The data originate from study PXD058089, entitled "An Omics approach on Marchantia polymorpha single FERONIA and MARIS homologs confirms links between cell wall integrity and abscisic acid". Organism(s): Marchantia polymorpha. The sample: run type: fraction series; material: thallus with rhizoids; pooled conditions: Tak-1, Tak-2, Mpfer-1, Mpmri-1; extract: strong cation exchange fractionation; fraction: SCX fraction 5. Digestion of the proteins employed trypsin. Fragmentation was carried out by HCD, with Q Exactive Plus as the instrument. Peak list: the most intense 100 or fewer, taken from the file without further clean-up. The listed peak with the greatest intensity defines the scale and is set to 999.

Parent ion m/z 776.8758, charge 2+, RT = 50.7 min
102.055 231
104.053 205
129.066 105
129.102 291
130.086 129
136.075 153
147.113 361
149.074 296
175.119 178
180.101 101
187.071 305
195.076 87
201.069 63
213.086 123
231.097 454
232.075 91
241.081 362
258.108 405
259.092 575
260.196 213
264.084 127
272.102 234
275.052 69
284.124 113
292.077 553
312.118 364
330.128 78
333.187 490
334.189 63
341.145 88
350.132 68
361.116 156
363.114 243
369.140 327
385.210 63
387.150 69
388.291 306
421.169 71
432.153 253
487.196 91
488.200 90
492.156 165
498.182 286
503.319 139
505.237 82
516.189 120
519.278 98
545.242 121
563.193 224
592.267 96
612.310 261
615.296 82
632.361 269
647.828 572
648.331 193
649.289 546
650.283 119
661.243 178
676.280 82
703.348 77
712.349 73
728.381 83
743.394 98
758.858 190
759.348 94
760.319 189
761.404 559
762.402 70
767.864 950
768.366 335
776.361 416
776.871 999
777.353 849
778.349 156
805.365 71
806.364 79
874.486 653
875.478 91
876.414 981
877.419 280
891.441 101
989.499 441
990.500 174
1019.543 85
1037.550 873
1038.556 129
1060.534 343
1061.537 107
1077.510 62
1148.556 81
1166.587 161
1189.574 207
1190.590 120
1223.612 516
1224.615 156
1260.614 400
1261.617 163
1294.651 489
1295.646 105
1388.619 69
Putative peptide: EEAGEYLEEDKLK
Estimated probability: 99%
Not ruled out: -
Intensity explained: 55%
Bond coverage: 12 of 12
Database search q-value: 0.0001
Protein: Endoplasmin homolog (AXG93_4324s1130, A0A176VZX9)
Protein positions: 258-270
Taxon: Marchantia polymorpha
Measured neutral mass: 1551.737 Da
Order not fixed by the main ion series: none
Explained peaks: 776.871 is parent^2+, 767.864 is parent-18^2+, 1037.550 is y8, 874.486 is y7, 259.092 is b2, 647.828 is y11^2+, 761.404 is y6, 1223.612 is y10, 1294.651 is y11, 231.097 is a2, 258.108 is internal EAG, 312.118 is b3-18, 241.081 is b2-18, 147.113 is y1, 768.366 is parent-18^2+ M+1, 369.140 is b4-18, 388.291 is y3, 187.071 is internal GE, 129.102 is y1-18, 498.182 is b5-18, 632.361 is y5, 612.310 is y10^2+, 102.055 is a1, 260.196 is y2, 648.331 is y11^2+ M+1, 661.243 is b6-18, 1166.587 is y9, 1224.615 is y10 M+1, 136.075 is immonium Y, 503.319 is y4, 1038.556 is y8 M+1, 130.086 is y1-17, 516.189 is b5, 129.066 is internal AG, 1295.646 is y11 M+1, 519.278 is y8^2+, 743.394 is y6-18, 488.200 is a5, 1019.543 is y8-18, 330.128 is b3, 703.348 is y12-18^2+, 712.349 is y12^2+, 421.169 is internal AGEY, 762.402 is y6 M+1, 387.150 is b4, 1388.619 is b12-18, 350.132 is internal GEY